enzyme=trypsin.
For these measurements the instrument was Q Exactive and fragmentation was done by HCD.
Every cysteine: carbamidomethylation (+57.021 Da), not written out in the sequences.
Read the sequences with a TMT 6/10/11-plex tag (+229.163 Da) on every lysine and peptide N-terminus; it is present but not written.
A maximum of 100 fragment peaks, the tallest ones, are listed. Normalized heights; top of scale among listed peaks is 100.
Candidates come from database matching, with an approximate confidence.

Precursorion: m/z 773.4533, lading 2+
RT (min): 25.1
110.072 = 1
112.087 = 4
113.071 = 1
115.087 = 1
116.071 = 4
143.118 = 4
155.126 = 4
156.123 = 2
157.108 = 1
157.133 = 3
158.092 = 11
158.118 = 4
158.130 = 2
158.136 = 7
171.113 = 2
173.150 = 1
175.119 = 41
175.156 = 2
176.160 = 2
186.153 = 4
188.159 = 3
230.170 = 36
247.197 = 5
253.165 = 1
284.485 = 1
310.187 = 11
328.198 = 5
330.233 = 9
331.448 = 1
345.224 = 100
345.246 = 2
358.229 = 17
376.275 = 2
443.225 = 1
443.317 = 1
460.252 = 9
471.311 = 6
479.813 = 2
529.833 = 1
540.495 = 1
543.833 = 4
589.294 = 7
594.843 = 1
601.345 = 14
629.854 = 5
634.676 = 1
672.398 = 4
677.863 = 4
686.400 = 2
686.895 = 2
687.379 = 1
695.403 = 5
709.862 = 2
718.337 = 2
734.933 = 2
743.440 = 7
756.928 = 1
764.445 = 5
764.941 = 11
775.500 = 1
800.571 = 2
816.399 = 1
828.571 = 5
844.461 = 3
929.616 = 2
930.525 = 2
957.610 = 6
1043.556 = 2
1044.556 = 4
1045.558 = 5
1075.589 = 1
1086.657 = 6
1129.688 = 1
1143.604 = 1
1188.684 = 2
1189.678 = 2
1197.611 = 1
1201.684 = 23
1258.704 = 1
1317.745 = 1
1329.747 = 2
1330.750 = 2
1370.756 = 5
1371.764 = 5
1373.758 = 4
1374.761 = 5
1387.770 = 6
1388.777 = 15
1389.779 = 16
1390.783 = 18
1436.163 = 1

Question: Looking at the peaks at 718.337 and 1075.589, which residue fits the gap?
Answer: Subtraction gives 357.252, which matches the residue mass of lysine (K) with a TMT 6/10/11-plex tag (357.258).

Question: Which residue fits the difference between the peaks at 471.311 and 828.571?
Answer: The separation is 357.260, consistent with lysine (K) with a TMT 6/10/11-plex tag at residue mass 357.258.

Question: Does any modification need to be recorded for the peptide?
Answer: No reportable modification.

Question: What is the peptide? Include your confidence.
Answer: QLKEEDGLR - very high, 99%

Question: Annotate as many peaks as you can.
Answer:
- immonium R-17, 112.09
- GL-28 internal, 143.12
- y1-18, 157.11
- y1-17, 158.09
- GL internal, 171.11
- y1, 175.12
- cleaved tag, 230.17
- y3-17, 328.20
- a1, 330.23
- y3, 345.22
- b1, 358.23
- y4-17, 443.23
- a2, 443.32
- y4, 460.25
- b2, 471.31
- b5(2+), 543.83
- y5, 589.29
- y8(2+), 594.84
- b6(2+), 601.35
- b7(2+), 629.85
- b8(2+), 686.40
- b8(2+) M+1, 686.90
- y6, 718.34
- parent-18(2+), 764.45
- parent-17(2+), 764.94
- a3, 800.57
- b3, 828.57
- a4, 929.62
- b4, 957.61
- y7, 1075.59
- b5, 1086.66
- y8, 1188.68
- y8 M+1, 1189.68
- b6, 1201.68
- b7, 1258.70

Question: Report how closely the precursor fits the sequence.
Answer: -0.5 ppm, based on a calculated m/z of 773.4537.

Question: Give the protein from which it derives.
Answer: Vesicle-associated membrane protein-associated protein B (Vapb, Q9QY76), residues 189 to 197.